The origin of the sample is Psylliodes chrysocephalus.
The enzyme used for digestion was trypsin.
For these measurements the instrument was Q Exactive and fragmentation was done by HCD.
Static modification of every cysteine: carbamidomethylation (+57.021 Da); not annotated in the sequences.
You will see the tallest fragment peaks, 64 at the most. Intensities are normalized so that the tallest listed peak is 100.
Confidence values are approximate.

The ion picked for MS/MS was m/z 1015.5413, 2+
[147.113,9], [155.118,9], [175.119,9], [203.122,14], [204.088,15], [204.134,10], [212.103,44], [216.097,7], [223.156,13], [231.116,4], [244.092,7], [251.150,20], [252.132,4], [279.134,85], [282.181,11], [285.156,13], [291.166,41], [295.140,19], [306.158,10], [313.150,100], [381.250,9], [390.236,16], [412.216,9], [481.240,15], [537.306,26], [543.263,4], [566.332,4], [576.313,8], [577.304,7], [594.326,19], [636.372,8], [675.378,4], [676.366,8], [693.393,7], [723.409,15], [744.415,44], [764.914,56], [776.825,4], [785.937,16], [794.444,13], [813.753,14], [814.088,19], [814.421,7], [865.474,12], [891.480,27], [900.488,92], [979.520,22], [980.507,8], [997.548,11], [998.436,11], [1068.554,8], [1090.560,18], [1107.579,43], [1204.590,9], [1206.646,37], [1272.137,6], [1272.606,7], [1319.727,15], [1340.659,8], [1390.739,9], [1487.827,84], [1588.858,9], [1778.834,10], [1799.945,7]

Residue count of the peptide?
20 residues long.

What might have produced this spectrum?
* VMPNTPALVQNAASVFVSGK (0.99)

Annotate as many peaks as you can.
147.113 y_1
203.122 a_2
204.134 y_2
212.103 int. PN
216.097 int. NT
231.116 b_2
282.181 int. PAL
291.166 y_3
295.140 int. PNT-H2O
313.150 int. PNT
381.250 int. PALV
390.236 y_4
481.240 int. PNTPA
537.306 y_5
543.263 b_5
594.326 int. PNTPAL
636.372 y_6
723.409 y_7
744.415 y_15++
785.937 y_16-H2O++
794.444 y_8
865.474 y_9
891.480 y_18-H2O++
900.488 y_18++
979.520 y_10
1090.560 y_11-NH3
1107.579 y_11
1206.646 y_12
1319.727 y_13
1487.827 y_15
1588.858 y_16
1799.945 y_18

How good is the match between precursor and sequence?
That is an error of +0.7 ppm, since the calculated m/z is 1015.5406.